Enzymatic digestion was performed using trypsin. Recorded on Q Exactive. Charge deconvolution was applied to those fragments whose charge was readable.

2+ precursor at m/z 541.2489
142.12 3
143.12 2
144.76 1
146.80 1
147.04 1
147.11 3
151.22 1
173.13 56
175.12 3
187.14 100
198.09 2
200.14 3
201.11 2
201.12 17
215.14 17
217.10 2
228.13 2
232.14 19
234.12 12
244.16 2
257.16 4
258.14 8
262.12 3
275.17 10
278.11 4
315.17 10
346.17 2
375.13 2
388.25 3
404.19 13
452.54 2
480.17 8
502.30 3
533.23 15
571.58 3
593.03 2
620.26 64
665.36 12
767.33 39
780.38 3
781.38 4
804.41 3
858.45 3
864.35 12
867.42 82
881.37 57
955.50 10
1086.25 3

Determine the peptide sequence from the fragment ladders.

In neutral form, the 2+ precursor at m/z 541.2489 has a mass of 1080.483 Da.

We read the y series from the C-terminus, starting from water plus a proton (19.018):
y1 175.12: +156.10 = R
y2 232.14: +57.02 = G
y4 404.19: +172.05 = a gap that fits D + G (order open)
y5 533.23: +129.04 = E
y6 620.26: +87.03 = S
y7 767.33: +147.07 = F
y8 881.37: +114.04 = N
Gap between the last y ion and the whole peptide (MH+): 200.12 = a gap that fits L/I + S, or T + V (order open)

The b-ion series, read from the N-terminus, with a start of 1.007 (one proton):
b2 201.12: +200.11 = a gap that fits L/I + S, or T + V (order open)
b3 315.17: +114.05 = N

The steps fix [gap 200.11]NFSE[gap 172.05]GR, where a mass stands for residues that they leave open.

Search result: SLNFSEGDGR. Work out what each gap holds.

200.11: SL, 200.116 by calculation
172.05: GD, 172.048 by calculation
Calculated mass 1080.484 Da; observed 1080.483 Da.

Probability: 99%
Assigned peaks: 175.12 -> y1, 232.14 -> y2, 404.19 -> y4, 533.23 -> y5, 620.26 -> y6, 767.33 -> y7, 881.37 -> y8, 201.12 -> b2, 315.17 -> b3, 864.35 -> y8-NH3, 173.13 -> a2, 200.14 -> LN-CO internal, 228.13 -> LN internal, 234.12 -> NF-CO internal, 262.12 -> NF internal